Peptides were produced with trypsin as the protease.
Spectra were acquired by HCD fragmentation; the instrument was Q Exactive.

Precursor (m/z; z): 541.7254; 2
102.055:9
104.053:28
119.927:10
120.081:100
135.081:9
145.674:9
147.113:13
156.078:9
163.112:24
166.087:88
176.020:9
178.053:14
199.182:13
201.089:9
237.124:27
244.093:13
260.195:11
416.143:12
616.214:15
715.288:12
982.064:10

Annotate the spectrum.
{"166.087": "y1", "237.124": "y2", "201.089": "b2", "616.214": "b6", "715.288": "b7", "244.093": "internal DQ", "416.143": "internal DQGD", "102.055": "imm. E", "104.053": "imm. M", "120.081": "imm. F"}

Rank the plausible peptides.
#1 AEDQGDVMAF | 99%

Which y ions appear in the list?
y1 and y2.

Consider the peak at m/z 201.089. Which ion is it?
Ion b2 is the peak at m/z 201.089: the first 2 residues (AE), charge 1+.